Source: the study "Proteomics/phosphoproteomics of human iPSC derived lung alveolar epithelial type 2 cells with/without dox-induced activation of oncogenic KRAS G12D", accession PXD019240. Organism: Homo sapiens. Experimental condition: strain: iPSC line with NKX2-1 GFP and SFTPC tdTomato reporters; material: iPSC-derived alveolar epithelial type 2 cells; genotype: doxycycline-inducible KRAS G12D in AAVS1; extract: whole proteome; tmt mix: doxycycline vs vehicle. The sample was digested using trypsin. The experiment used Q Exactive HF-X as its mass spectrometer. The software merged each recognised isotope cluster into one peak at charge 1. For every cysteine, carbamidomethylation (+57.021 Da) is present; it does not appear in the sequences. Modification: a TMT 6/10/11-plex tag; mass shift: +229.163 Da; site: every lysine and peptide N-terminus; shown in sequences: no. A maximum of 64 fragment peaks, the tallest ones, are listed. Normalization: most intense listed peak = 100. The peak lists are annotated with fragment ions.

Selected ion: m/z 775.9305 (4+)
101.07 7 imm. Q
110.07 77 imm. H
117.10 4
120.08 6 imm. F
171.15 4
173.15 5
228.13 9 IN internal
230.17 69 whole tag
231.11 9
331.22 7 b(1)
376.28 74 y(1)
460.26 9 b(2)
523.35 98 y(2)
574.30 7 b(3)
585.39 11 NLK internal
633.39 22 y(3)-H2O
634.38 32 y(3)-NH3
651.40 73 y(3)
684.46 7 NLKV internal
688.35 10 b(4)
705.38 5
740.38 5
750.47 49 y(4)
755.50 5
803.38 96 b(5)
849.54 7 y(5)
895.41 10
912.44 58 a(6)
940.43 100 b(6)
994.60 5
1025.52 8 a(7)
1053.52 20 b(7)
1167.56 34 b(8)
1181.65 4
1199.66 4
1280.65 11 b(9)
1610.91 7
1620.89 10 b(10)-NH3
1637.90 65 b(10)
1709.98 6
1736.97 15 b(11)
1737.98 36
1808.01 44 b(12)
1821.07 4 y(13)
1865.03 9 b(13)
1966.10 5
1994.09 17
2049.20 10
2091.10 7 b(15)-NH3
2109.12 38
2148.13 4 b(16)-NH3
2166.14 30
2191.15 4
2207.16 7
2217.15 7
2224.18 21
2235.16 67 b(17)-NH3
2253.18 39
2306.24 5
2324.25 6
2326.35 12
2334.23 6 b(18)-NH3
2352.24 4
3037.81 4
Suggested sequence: TENNDHINLKVAGQDGSVVQFK
Reliability: 99%
PTMs: only the fixed ones
Error: +0.2 ppm
Intensity explained: 78%
Backbone bonds with an ion: 18 of 21
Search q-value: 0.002
Protein match: Small ubiquitin-related modifier 2 (SUMO2, P61956)
Protein positions: 12-33
Protein's organism: Homo sapiens